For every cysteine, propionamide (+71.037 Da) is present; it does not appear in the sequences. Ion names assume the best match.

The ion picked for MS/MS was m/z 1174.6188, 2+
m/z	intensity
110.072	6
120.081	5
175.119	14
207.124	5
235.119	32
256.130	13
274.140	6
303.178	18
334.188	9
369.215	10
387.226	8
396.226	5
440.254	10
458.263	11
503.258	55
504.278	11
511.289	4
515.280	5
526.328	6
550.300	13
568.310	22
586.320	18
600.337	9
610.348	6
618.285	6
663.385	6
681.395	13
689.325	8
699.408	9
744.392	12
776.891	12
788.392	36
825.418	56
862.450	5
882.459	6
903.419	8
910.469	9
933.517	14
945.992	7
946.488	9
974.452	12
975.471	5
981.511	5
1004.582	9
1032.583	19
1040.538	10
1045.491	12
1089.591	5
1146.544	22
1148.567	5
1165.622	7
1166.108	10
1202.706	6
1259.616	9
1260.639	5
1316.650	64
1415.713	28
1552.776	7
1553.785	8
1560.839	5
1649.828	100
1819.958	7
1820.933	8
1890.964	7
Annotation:
175.119 → y(1) +R
303.178 → y(2) +Q
503.258 → y(4) +AE
618.285 → y(5) +D
689.325 → y(6) +A
788.392 → y(7) +V
903.419 → y(8) +D
974.452 → y(9) +A
1045.491 → y(10) +A
1146.544 → y(11) +T
1259.616 → y(12) +L
1316.650 → y(13) +G
1415.713 → y(14) +V
1552.776 → y(15) +H
776.891 → y(15)++
1649.828 → y(16) +P
825.418 → y(16)++
910.469 → y(18)++ +GL
1890.964 → y(19) +A
945.992 → y(19)++
981.511 → y(20)++ +A
274.140 → b(3) +ATT
387.226 → b(4) +L
458.263 → b(5) +A
586.320 → b(7) +AG
699.408 → b(8) +L
933.517 → b(10) +PH
1032.583 → b(11) +V
1202.706 → b(13) +GL
1560.839 → b(17)
256.130 → b(3)-H2O
369.215 → b(4)-H2O
440.254 → b(5)-H2O
511.289 → b(6)-H2O
568.310 → b(7)-H2O
681.395 → b(8)-H2O
1165.622 → precursor-H2O++
1166.108 → precursor-NH3++
207.124 → int. PH-CO
235.119 → int. PH
334.188 → int. PHV
110.072 → imm. H
946.488 → y(19)++ 13C
1553.785 → y(15) 13C
Top candidate: ATTLAAGLPHVGLTAADVADAEQR (prob. 99%)
Theoretical neutral mass: 2347.2132 Da | Precursor error: +4.2 ppm | Share of listed intensity explained: 84% | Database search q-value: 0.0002

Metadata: Cleaved with trypsin. Tandem mass spectra were obtained on Q Exactive.